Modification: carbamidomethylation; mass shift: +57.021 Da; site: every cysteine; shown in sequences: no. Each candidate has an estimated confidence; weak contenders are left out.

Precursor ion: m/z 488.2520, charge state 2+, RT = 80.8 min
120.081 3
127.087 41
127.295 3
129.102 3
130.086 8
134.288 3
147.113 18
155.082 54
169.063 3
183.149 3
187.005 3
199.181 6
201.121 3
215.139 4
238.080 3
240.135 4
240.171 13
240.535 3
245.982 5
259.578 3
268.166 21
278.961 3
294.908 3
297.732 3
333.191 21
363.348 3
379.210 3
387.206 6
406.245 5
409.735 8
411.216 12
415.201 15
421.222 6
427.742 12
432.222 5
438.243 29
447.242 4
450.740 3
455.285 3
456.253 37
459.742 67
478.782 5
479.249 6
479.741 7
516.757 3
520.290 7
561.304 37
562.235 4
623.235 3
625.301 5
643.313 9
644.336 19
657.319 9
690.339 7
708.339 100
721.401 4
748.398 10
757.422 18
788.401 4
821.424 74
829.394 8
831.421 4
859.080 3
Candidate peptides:
#1 GPIM[Oxidation]K[Succinyl]WK | confident
Mods: oxidation on M4 and succinylation on K5 | Mass error: -0.1 ppm | Matched intensity: 74% | Bonds covered: 6 of 6 | From protein: NADH-cytochrome b5 reductase 2 (MCR1, P36060) | Position in protein: 147-153 | Protein's organism: Saccharomyces cerevisiae | Order taken from the database: none
Fragment matches:
120.081 3 n/a
127.087 41 a2
127.295 3 n/a
129.102 3 y1-H2O
130.086 8 y1-NH3
134.288 3 n/a
147.113 18 y1
155.082 54 b2
169.063 3 n/a
183.149 3 n/a
187.005 3 n/a
199.181 6 n/a
201.121 3 n/a
215.139 4 n/a
238.080 3 n/a
240.135 4 n/a
240.171 13 a3
240.535 3 n/a
245.982 5 n/a
259.578 3 n/a
268.166 21 b3
278.961 3 n/a
294.908 3 n/a
297.732 3 n/a
333.191 21 y2
363.348 3 n/a
379.210 3 n/a
387.206 6 a4
406.245 5 n/a
409.735 8 n/a
411.216 12 y5 2+
415.201 15 b4
421.222 6 n/a
427.742 12 y6-CH4SO 2+
432.222 5 n/a
438.243 29 n/a
447.242 4 n/a
450.740 3 n/a
455.285 3 n/a
456.253 37 parent-CH4SO 2+
459.742 67 y6 2+
478.782 5 n/a
479.249 6 parent-H2O 2+
479.741 7 parent-NH3 2+
516.757 3 n/a
520.290 7 n/a
561.304 37 y3
562.235 4 M[Oxidation]K[Succinyl]W internal
623.235 3 n/a
625.301 5 b5-H2O
643.313 9 b5
644.336 19 n/a
657.319 9 n/a
690.339 7 n/a
708.339 100 y4
721.401 4 n/a
748.398 10 n/a
757.422 18 y5-CH4SO
788.401 4 n/a
821.424 74 y5
829.394 8 b6
831.421 4 n/a
859.080 3 n/a

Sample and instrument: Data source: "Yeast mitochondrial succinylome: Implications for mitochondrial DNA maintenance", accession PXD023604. The origin of the sample is Saccharomyces cerevisiae. The study maps lysine succinylation of proteins in purified mitochondria of Saccharomyces cerevisiae. Mitoplasts from wild type and an LSC1 deletion strain (succinyl-CoA ligase subunit) were analysed in biological triplicates, with anti-succinyllysine enrichment and a protein background aliquot. Conditions of this sample: material: mitochondria (mitoplasts); genotype: wild type; extract: anti-succinyllysine enrichment. Digested with trypsin. Tandem mass spectra were obtained on LTQ Orbitrap Elite by means of HCD fragmentation.